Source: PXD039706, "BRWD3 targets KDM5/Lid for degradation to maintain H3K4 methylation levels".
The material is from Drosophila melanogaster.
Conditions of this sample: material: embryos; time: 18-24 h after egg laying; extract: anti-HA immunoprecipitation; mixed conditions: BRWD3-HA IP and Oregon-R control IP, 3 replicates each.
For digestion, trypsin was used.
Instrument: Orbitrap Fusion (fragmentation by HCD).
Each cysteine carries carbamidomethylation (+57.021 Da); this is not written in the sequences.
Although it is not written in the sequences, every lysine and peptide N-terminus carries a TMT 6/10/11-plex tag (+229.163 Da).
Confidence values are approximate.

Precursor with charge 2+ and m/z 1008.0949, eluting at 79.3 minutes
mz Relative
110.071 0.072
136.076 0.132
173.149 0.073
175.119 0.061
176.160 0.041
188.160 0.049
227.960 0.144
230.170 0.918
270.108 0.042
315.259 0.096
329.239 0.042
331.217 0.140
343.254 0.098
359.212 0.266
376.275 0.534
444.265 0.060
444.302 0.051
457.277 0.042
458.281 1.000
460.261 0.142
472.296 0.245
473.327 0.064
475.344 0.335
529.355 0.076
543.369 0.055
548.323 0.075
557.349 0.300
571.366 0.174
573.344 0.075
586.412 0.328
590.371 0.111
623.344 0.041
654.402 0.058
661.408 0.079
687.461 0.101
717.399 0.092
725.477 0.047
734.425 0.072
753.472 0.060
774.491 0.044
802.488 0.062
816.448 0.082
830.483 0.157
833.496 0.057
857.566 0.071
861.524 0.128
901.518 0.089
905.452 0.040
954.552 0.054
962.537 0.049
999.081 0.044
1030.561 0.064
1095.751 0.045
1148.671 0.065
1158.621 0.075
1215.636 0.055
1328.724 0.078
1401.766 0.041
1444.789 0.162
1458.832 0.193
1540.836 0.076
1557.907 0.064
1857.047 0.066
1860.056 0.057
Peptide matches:
* LDVPVNSSLSLADVK, high
Formula: C84[13C]8H157N19[15N]2O28
Error: +1.8 ppm
Matched intensity: 54%
Backbone bonds with an ion: 13 of 14
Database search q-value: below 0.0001
Annotated peaks: 376.275 -> y1 | 475.344 -> y2 | 590.371 -> y3 | 661.408 -> y4 | 774.491 -> y5 | 861.524 -> y6 | 1148.671 -> y9 | 1458.832 -> y12 | 1557.907 -> y13 | 343.254 -> b1 | 458.281 -> b2 | 557.349 -> b3 | 654.402 -> b4 | 753.472 -> b5 | 954.552 -> b7 | 1540.836 -> b13 | 573.344 -> y3-NH3 | 623.344 -> y10-NH3^2 | 315.259 -> a1 | 529.355 -> a3 | 725.477 -> a5 | 999.081 -> p-H2O^2 | 230.170 -> cleaved tag